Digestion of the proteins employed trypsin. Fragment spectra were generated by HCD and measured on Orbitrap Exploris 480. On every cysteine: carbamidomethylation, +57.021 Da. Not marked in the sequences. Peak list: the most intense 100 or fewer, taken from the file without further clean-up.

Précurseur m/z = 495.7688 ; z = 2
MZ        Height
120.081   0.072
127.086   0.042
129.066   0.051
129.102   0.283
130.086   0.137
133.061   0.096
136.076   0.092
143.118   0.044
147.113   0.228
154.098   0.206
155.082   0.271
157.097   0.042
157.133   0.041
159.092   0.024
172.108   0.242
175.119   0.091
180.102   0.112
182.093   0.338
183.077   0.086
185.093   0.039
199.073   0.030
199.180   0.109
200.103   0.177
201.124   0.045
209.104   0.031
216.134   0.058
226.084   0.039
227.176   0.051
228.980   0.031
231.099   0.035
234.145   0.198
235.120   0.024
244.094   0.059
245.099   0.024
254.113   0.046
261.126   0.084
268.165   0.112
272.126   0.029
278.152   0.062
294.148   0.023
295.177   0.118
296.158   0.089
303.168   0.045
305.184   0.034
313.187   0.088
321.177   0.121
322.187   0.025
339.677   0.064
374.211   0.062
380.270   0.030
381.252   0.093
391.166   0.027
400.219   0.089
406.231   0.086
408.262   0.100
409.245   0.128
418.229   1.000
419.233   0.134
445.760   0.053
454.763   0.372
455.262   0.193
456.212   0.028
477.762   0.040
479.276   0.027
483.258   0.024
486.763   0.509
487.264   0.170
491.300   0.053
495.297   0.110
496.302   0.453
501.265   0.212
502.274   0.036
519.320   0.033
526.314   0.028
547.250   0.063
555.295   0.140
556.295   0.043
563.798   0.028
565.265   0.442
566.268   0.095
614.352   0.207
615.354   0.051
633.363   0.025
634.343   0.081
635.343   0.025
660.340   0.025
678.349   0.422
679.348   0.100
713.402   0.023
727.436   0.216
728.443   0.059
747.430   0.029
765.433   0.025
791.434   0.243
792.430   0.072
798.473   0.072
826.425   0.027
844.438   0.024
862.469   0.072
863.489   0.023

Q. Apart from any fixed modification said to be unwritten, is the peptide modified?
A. Yes. To be listed: oxidation on M5.

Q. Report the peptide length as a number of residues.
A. It contains 9 residues.

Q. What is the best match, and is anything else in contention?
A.
#1 QAIIM[Oxidation]PSSK (confident)

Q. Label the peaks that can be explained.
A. y4 418.23, precursor-H2O++ 486.76, y5 565.27, y6 678.35, b2-H2O 182.09, y1-H2O 129.10, y7 791.43, a2 172.11, y1 147.11, y7-CH4SO 727.44, y5-CH4SO 501.27, y6-CH4SO 614.35, y2 234.15, b2 200.10, precursor-H2O++ M+1 487.26, b5-H2O 555.30, y1-NH3 130.09, y4 M+1 419.23, b4-NH3 409.25, y3 321.18, b3-H2O 295.18, internal-II-CO 199.18, b4-H2O 408.26, y6 M+1 679.35, y5 M+1 566.27, b3-NH3 296.16, y4-H2O 400.22, b3 313.19, b2-NH3 183.08, internal-IM[Oxidation] 261.13, y7 M+1 792.43, y8 862.47, y8-CH4SO 798.47, y6++ 339.68, y5-H2O 547.25, internal-IIM[Oxidation] 374.21, y7-CH4SO M+1 728.44, y2-H2O 216.13, y6-CH4SO M+1 615.35, internal-II 227.18, internal-PSS-H2O 254.11, y3-H2O 303.17, b5-H2O M+1 556.30, internal-PS-CO 157.10, internal-PS 185.09, y5-CH4SO M+1 502.27, internal-PSS 272.13, y6-H2O 660.34